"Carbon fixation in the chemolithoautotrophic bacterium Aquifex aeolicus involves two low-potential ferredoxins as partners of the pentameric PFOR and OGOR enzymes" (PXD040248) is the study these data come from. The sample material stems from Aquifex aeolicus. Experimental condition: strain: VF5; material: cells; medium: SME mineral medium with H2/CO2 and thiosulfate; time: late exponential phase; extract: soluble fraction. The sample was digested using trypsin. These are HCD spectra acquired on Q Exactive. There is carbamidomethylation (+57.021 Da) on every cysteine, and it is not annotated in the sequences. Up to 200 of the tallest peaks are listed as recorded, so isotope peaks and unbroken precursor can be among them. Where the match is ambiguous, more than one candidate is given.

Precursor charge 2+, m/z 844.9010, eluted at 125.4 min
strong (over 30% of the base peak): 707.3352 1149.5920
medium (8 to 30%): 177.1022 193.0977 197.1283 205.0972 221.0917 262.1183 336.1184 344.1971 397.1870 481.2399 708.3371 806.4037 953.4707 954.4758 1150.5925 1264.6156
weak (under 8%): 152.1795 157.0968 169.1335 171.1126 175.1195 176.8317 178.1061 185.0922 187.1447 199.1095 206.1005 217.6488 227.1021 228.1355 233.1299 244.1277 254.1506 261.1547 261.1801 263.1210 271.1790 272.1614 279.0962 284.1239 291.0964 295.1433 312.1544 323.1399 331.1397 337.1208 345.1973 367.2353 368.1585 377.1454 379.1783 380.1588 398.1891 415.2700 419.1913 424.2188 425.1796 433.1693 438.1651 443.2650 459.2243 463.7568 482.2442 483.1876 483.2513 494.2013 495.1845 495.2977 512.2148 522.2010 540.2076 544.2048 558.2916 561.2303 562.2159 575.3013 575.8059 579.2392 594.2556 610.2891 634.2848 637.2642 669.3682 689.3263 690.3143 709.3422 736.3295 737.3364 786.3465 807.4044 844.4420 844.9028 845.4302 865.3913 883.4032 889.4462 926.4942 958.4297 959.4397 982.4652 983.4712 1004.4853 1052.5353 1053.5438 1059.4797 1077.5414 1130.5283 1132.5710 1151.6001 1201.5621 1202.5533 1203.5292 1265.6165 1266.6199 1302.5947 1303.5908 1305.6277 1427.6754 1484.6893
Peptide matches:
* GFGYDPVFVPEGYNK - firm, 99%
Modifications: none
Formula: C81H109N17O23
Theoretical neutral mass: 1687.7882 Da
Mass error: -0.5 ppm
Taxon: Aquifex aeolicus
Measured neutral mass: 1687.787 Da
Residues the ladder does not order: G1-F2, N14-K15
Identified fragments: 707.3352 = y6, 1149.5920 = y10, 1150.5925 = y10 13C, 708.3371 = a7, 953.4707 = y8, 177.1022 = a2, 262.1183 = b3, 806.4037 = y7, 205.0972 = b2, 1264.6156 = y11, 481.2399 = y4, 336.1184 = GYD internal, 954.4758 = a9, 344.1971 = PVF internal, 193.0977 = GY-CO internal, 397.1870 = a4, 197.1283 = PV internal, 221.0917 = GY internal, 1265.6165 = y11 13C, 169.1335 = PV-CO internal, 540.2076 = b5, 522.2010 = b5-H2O, 575.3013 = y10++, 690.3143 = y6-NH3, 1052.5353 = y9, 1151.6001 = y10 13C2, 443.2650 = PVFV internal, 807.4044 = y7 13C, 689.3263 = y6-H2O, 261.1547 = y2, 512.2148 = a5, 459.2243 = DPVF internal, 982.4652 = b9, 483.1876 = FGYD internal, 736.3295 = b7, 709.3422 = a7 13C, 312.1544 = DPV internal, 561.2303 = PEGYN internal, 575.8059 = y10++ 13C, 883.4032 = b8, 263.1210 = b3 13C, 279.0962 = YD internal, 1266.6199 = y11 13C2, 178.1061 = a2 13C, 844.9028 = prec++, 425.1796 = b4, 1053.5438 = y9 13C, 637.2642 = b6, 284.1239 = PEG internal, 1484.6893 = y13, 610.2891 = y5, 337.1208 = GYD internal 13C, 433.1693 = GYDP internal, 1132.5710 = y10-NH3, 1427.6754 = y12, 865.3913 = b8-H2O, 398.1891 = a4 13C, 227.1021 = PE internal, 345.1973 = PVF internal 13C, 983.4712 = b9 13C, 206.1005 = b2 13C, 737.3364 = b7 13C, 424.2188 = y3, 368.1585 = FGY internal, 482.2442 = y4 13C, 244.1277 = y2-NH3, 199.1095 = PE-CO internal